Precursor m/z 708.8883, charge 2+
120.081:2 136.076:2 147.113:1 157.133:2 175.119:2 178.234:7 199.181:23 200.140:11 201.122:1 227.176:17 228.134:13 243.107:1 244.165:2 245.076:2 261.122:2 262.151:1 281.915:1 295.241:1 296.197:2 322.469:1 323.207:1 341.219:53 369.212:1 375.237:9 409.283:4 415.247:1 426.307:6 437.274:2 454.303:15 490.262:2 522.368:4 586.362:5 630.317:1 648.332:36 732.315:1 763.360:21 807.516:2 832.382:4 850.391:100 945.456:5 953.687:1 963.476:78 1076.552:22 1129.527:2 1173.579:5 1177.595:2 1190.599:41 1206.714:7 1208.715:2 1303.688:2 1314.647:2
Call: LLNLLSDGTDISR (almost certain)
Chemical formula: C60H105N17O22
Theoretical neutral mass: 1415.7620 Da
Matched intensity: 89%
From protein: separase (LOC113502987, A0A7E5WIP6)
Species: Trichoplusia ni
Precursor neutral mass: 1415.762 Da
Peak identities: 175.119 is y1+; 199.181 is a2+; 200.140 is int(LN-CO); 201.122 is int(LS); 227.176 is b2+; 228.134 is int(LN); 262.151 is y2+; 323.207 is b3-H2O+; 341.219 is b3+; 375.237 is y3+; 426.307 is a4+; 437.274 is b4-NH3+; 454.303 is b4+; 490.262 is y4+; 630.317 is y6-H2O+; 648.332 is y6+; 763.360 is y7+; 832.382 is y8-H2O+; 850.391 is y8+; 945.456 is y9-H2O+; 963.476 is y9+; 1076.552 is y10+; 1173.579 is y11-NH3+; 1190.599 is y11+; 1303.688 is y12+

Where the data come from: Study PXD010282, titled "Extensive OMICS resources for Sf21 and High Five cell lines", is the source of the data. The study covers Spodoptera frugiperda and Trichoplusia ni. Experimental condition: strain: High Five; material: cells; extract: tryptic peptides, high pH reversed-phase prefractionated; method: MaxQuant Andromeda peak list, HCD FTMS. Proteolysis was carried out with trypsin. These are deconvoluted peaks, so an ion of higher charge, the precursor included, can appear at its 1+ m/z.